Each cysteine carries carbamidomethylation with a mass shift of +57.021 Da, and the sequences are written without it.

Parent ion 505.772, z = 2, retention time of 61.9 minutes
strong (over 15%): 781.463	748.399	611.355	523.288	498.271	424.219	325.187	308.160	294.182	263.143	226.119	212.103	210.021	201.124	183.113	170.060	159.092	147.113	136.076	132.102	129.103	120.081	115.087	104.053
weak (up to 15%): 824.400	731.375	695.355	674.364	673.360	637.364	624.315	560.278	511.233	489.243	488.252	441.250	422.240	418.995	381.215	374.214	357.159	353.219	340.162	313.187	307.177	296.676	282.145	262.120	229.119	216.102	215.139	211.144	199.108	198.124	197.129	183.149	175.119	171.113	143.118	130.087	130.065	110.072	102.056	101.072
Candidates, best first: {"NPLPTPQML": "99%"}
Mods: none
Calculated monoisotopic mass: 1009.5267 Da
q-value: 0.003
Protein: Microtubule-associated protein futsch-like (LOC116298974, A0A6P8ICI1)
Position in protein: 181-189
Observed mass: 1009.529 Da
Peptide ends: one end was not made by the enzyme
Residues the ladder does not order: N1-P2, P6-Q7
Assignments:
101.07  imm Q
104.05  imm M
132.10  y1
212.10  b2
263.14  y2
307.18  b3-H2O
308.16  b3-NH3
325.19  b3
357.16  internal PQM
422.24  b4
424.22  internal PTPQ
488.25  y4
523.29  b5
731.38  b7-NH3
748.40  b7

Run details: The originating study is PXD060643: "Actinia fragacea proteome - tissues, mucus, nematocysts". The sample analysed here came from Actinia fragacea. The sample: extract: SDT buffer protein extract, trypsin digest. Digestion was done with trypsin. Instrument = Q Exactive HF; fragmentation = HCD.